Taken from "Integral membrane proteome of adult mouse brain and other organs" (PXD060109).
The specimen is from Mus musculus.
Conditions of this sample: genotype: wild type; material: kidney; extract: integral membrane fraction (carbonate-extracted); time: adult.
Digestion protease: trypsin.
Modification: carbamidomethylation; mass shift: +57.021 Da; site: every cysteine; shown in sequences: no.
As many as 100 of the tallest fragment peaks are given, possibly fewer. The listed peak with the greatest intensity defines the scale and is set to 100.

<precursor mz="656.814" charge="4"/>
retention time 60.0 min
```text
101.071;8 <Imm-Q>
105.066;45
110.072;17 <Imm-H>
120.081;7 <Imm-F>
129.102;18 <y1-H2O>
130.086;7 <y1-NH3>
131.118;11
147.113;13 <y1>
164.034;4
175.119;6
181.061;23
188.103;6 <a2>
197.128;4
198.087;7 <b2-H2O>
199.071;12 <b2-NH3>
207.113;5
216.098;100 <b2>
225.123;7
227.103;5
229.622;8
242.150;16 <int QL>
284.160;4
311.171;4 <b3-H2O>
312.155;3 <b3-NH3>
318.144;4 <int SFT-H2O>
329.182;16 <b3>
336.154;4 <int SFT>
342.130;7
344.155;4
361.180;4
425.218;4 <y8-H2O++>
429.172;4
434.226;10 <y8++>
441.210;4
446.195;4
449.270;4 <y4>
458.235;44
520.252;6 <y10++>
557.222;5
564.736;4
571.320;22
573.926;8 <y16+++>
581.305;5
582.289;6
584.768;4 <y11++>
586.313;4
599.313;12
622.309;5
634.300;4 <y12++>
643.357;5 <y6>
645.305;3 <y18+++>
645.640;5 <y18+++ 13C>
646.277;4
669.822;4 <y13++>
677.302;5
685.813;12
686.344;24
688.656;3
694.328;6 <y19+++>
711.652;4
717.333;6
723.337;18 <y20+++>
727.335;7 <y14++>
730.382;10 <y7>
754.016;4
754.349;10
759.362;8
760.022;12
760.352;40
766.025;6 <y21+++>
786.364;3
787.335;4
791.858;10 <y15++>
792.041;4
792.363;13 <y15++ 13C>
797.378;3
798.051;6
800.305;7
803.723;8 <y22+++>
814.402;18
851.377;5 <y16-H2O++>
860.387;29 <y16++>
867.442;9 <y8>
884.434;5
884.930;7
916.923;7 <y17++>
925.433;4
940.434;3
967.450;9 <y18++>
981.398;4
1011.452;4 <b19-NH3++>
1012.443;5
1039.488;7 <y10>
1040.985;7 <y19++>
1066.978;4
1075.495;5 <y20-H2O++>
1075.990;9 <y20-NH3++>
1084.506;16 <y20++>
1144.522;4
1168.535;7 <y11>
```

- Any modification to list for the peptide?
  The answer is no.

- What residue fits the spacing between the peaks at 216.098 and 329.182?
  A gap of 113.084 fits leucine or isoleucine (L/I), residue mass 113.084.

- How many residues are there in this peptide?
  It contains 24 residues.

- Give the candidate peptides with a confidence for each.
  SQLQSFTIHEDAVEGDHSGHSSKK (99%)
Looks chimeric with: VGVSQQPEDSQQDLPGER (3+), giving 175.119 is y1 | 361.180 is y3 | 458.235 is y4 | 571.320 is y5 | 599.313 is b6 | 686.344 is y6 | 814.402 is y7 | 940.434 is b9 | 1144.522 is y10